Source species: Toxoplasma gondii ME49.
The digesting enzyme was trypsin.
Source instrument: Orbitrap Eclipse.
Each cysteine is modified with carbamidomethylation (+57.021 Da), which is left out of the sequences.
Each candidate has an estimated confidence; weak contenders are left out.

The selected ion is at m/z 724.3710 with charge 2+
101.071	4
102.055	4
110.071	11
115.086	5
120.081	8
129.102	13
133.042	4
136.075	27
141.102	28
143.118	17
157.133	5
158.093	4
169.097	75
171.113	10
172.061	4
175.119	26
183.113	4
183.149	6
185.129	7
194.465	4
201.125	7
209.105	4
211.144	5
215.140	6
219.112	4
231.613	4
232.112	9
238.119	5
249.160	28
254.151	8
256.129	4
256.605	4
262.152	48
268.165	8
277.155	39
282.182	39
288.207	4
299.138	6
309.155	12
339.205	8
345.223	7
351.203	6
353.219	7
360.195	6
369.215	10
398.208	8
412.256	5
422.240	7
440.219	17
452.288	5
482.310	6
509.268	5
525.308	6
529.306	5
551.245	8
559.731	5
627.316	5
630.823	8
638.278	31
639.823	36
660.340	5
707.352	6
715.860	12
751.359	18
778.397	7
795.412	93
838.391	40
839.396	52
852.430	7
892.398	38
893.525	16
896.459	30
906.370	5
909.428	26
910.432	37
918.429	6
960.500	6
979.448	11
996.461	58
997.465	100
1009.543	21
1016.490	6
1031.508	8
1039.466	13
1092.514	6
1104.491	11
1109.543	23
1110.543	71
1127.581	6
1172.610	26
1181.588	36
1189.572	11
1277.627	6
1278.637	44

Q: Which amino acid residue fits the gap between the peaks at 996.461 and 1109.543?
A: Here the gap is 113.082, a match for leucine or isoleucine (L/I) with its residue mass of 113.084.

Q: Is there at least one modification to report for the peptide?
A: No, nothing to report.

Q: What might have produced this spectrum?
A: AVPALSASLSSSDSR (confidence 99%)

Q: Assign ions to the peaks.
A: 143.118 -> a(2), 158.093 -> y(1)-17, 171.113 -> b(2), 175.119 -> y(1), 262.152 -> y(2), 268.165 -> b(3), 282.182 -> int. PAL, 339.205 -> b(4), 369.215 -> int. PALS, 452.288 -> b(5), 551.245 -> y(5), 638.278 -> y(6), 715.860 -> parent-17(2+), 751.359 -> y(7), 838.391 -> y(8), 892.398 -> y(9)-17, 909.428 -> y(9), 996.461 -> y(10), 1092.514 -> y(11)-17, 1109.543 -> y(11), 1277.627 -> y(13)